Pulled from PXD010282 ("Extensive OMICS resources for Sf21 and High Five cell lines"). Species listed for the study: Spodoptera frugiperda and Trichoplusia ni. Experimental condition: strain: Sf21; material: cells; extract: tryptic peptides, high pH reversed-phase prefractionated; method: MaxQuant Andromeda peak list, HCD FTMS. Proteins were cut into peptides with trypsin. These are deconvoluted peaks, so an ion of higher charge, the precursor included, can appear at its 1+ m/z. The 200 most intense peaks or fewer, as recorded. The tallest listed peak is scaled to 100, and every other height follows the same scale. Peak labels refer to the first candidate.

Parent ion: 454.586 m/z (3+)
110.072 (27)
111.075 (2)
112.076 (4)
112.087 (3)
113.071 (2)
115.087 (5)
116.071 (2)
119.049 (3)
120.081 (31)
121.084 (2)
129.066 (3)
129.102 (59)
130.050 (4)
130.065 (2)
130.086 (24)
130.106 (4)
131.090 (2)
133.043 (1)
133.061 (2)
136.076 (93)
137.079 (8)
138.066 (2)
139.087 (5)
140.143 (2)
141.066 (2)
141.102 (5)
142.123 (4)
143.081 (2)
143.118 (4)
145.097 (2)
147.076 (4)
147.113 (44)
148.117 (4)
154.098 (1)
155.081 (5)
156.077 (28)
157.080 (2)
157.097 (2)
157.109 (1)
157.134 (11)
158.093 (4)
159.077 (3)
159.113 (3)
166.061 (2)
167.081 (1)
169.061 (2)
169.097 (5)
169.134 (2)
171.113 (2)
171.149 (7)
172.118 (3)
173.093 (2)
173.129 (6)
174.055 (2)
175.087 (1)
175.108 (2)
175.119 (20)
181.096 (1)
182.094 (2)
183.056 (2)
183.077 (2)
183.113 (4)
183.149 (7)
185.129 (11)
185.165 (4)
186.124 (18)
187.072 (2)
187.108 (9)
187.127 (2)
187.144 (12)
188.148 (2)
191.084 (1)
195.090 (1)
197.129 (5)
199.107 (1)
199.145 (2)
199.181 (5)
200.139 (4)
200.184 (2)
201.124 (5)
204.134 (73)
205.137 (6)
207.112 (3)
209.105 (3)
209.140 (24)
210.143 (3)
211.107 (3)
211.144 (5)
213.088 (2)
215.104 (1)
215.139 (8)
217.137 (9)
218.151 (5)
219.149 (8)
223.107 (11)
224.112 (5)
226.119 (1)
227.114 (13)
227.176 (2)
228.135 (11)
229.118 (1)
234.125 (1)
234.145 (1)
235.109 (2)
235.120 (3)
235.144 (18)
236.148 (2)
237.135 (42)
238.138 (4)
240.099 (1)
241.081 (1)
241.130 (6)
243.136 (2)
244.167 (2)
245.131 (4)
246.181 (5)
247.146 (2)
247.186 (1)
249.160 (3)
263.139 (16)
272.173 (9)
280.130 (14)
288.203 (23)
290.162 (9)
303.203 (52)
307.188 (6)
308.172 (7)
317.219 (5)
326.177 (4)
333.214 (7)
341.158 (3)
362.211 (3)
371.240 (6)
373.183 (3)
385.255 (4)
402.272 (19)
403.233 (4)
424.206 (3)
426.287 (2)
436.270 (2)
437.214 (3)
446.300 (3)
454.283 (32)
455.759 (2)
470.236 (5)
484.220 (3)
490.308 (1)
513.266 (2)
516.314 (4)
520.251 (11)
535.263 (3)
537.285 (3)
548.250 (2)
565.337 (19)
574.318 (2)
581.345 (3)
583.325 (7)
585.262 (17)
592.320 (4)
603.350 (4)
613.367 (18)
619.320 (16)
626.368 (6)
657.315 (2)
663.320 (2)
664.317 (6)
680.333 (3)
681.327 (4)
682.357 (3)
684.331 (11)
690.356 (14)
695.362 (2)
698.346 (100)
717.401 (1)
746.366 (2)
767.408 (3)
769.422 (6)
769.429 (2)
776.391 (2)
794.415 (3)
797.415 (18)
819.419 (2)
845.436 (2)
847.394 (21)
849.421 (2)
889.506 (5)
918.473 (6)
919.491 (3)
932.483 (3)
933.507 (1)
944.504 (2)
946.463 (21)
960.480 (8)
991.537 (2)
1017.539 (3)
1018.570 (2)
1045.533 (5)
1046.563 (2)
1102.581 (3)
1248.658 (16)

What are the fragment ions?
147.113 is y1+, 204.134 is y2+, 303.203 is y3+, 402.272 is y4+, 565.337 is y5+, 1248.658 is y11+, 215.139 is b2+, 371.240 is b3+, 186.124 is b3++, 583.325 is b5+, 698.346 is b6+, 797.415 is b7+, 960.480 is b8+, 129.102 is y1-H2O+, 130.086 is y1-NH3+, 187.108 is y2-NH3+, 197.129 is b2-H2O+, 680.333 is b6-H2O+, 681.327 is b6-NH3+, 187.144 is a2+, 769.422 is a7+, 932.483 is a8+, 157.097 is VG internal, 171.149 is VV-CO internal, 199.145 is VV internal, 213.088 is PD internal, 215.104 is DV internal, 235.144 is VY-CO internal, 263.139 is VY internal, 470.236 is TRPD internal, 112.087 is Imm-R-NH3, 136.076 is Imm-Y, 131.090 is y1-NH3+ isotope, 137.079 is Imm-Y isotope, 148.117 is y1+ isotope, 188.148 is a2+ isotope, 205.137 is y2+ isotope, 236.148 is VY-CO internal isotope

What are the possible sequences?
ITRPDDVYVVGK (confidence 0.99)

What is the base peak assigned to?
The peak at m/z 698.346 belongs to b6+, i.e. the first 6 residues (ITRPDD), charge 1+.